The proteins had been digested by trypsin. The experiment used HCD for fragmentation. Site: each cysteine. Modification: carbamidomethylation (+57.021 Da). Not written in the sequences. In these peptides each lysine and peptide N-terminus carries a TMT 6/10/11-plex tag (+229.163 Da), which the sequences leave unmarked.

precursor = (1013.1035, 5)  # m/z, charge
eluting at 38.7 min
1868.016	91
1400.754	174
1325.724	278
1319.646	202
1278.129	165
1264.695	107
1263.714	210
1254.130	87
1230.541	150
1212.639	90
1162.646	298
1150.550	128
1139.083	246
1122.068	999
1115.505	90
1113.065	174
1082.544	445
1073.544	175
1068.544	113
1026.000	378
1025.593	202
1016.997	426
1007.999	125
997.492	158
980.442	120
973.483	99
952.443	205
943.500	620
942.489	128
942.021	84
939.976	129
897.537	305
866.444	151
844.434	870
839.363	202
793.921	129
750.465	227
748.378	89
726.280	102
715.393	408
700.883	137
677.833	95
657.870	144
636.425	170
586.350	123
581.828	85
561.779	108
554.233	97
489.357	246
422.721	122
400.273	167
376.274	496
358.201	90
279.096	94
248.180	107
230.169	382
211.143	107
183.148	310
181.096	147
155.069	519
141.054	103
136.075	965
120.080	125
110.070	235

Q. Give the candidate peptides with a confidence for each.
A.
1. GLWEEVAPTLPDGHFDGILYDTYPLSEETWHTHQFNFIK (0.99)

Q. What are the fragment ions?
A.
- 376.274: y1 +K
- 489.357: y2 +I
- 636.425: y3 +F
- 750.465: y4 +N
- 897.537: y5 +F
- 1025.593: y6 +Q
- 1162.646: y7 +H
- 581.828: y7++
- 1400.754: y9 +HT
- 700.883: y9++
- 793.921: y10++ +W
- 973.483: y13++ +EET
- 1016.997: y14++ +S
- 1073.544: y15++ +L
- 1122.068: y16++ +P
- 748.378: y16+++
- 1254.130: y18++ +TY
- 400.273: b2 +GL
- 586.350: b3 +W
- 715.393: b4 +E
- 844.434: b5 +E
- 943.500: b6 +V
- 1212.639: b9 +APT
- 1325.724: b10 +L
- 866.444: b14++
- 939.976: b15++ +F
- 997.492: b16++ +D
- 1026.000: b17++ +G
- 1082.544: b18++ +I
- 1139.083: b19++ +L
- 1278.129: b21++ +YD
- 1007.999: y14-H2O++
- 1113.065: y16-H2O++
- 1319.646: b22-H2O++
- 183.148: LP-CO internal
- 211.143: LP internal
- 279.096: YD internal
- 554.233: ETWH internal
- 110.070: immonium H
- 120.080: immonium F
- 136.075: immonium Y
- 230.169: cleaved tag

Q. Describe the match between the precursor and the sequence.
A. -5.0 ppm, based on a calculated m/z of 1013.1086.